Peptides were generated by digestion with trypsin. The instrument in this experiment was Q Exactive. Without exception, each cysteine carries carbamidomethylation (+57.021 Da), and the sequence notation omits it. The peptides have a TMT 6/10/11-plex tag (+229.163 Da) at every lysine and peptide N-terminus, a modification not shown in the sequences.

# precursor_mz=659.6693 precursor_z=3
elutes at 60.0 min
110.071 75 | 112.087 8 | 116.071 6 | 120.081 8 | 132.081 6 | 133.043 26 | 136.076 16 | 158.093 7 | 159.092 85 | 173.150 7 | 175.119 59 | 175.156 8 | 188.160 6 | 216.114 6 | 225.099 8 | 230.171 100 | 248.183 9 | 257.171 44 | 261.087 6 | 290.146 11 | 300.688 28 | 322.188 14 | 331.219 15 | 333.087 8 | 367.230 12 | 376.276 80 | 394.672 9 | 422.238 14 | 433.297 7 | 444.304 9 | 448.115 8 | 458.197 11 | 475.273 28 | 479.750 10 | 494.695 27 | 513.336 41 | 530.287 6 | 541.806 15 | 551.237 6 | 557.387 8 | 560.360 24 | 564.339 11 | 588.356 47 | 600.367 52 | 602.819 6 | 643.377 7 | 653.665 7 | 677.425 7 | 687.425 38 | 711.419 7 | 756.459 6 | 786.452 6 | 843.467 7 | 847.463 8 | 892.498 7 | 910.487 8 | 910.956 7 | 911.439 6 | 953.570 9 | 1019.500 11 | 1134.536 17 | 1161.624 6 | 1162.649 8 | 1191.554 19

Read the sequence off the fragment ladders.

Given a precursor m/z of 659.6693 and a charge of 3+, the neutral mass equals 1975.986 Da.

y series | from C-terminus | start H2O + H+ (19.018):
y1 376.276: +357.258 = K(+229.16)
y2 513.336: +137.060 = H
y3 600.367: +87.031 = S
y4 786.452: +186.085 = W
y5 843.467: +57.015 = G
MH+ minus the last y ion: 1133.53 = an unassigned stretch

b ladder, starting at 1.007 for a proton, read from the N-terminus:
b1 331.219: +330.212 = T with the terminal +229.16
b3 475.273: +144.054 = possibly G + S
b4 588.356: +113.083 = L/I
b5 687.425: +99.069 = V
b6 847.463: +160.038 = C(+57.02)
b8 1019.500: +172.037 = possibly D + G
b9 1134.536: +115.036 = D
b10 1191.554: +57.018 = G

Sequence with mass gaps: T<gap 144.054>LVC<gap 172.037>DGWSHK. Read L as L or I.

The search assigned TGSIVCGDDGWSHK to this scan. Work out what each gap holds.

GS accounts for the 144.054 gap (calc. 144.053).
GD accounts for the 172.037 gap (calc. 172.048).
The whole peptide comes to 1975.983 Da, against 1975.986 measured.

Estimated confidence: high
Annotation: 376.276 [y1 +K]; 513.336 [y2 +H]; 257.171 [y2 2+]; 600.367 [y3 +S]; 300.688 [y3 2+]; 786.452 [y4 +W]; 843.467 [y5 +G]; 422.238 [y5 2+]; 479.750 [y6 2+ +D]; 331.219 [b1 +T]; 475.273 [b3 +GS]; 588.356 [b4 +I]; 687.425 [b5 +V]; 847.463 [b6 +C]; 1019.500 [b8 +GD]; 1134.536 [b9 +D]; 1191.554 [b10 +G]; 560.360 [a4]; 653.665 [prec-H2O 3+]; 225.099 [internal-SH]; 333.087 [internal-CGD]; 448.115 [internal-CGDD]; 110.071 [Imm-H]; 133.043 [Imm-C(cam)]; 159.092 [Imm-W]; 230.171 [cleaved tag]